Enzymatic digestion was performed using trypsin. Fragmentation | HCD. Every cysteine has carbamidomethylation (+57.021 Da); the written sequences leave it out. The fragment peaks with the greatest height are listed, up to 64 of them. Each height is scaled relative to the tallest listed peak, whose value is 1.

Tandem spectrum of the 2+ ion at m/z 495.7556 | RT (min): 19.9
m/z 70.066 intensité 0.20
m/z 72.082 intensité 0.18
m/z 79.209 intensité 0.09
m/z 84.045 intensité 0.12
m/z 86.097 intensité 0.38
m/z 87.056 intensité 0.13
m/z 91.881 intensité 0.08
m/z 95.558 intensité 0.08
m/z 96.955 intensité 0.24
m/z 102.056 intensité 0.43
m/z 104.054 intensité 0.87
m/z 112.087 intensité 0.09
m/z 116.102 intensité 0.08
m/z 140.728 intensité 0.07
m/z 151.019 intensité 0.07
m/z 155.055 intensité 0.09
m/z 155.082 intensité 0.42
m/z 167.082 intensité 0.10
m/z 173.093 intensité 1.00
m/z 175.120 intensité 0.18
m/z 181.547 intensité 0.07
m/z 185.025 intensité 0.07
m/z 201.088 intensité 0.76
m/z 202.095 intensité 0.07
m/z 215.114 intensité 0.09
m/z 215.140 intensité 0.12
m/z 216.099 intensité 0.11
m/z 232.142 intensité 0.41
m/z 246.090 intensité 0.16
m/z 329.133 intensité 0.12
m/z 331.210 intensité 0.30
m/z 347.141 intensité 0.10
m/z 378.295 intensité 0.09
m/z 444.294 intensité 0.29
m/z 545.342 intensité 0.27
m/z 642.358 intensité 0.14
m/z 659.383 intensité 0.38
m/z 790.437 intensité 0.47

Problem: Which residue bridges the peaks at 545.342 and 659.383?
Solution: They sit 114.041 apart, and that matches asparagine (N) (residue mass 114.043).

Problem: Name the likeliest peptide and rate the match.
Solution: AEMNTLVGR (prob. 99%)

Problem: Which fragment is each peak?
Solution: 72.082 [imm V]; 84.045 [imm E-H2O]; 86.097 [imm L/I]; 87.056 [imm N]; 102.056 [imm E]; 104.054 [imm M]; 112.087 [imm R-NH3]; 173.093 [a2]; 175.120 [y1]; 201.088 [b2]; 215.114 [y2-NH3]; 215.140 [int(TL)]; 216.099 [int(NT)]; 232.142 [y2]; 246.090 [int(MN)]; 331.210 [y3]; 347.141 [int(MNT)]; 444.294 [y4]; 545.342 [y5]; 642.358 [y6-NH3]; 659.383 [y6]

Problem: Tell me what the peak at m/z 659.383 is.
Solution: Ion: y6. m/z: 659.383. Corresponds to the last 6 residues (NTLVGR), charge 1+.

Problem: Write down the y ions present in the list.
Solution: y1, y2, y3, y4, y5 and y6.

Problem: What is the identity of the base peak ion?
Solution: For m/z 173.093, the assignment is a2: the first 2 residues (AE), charge 1+, minus CO.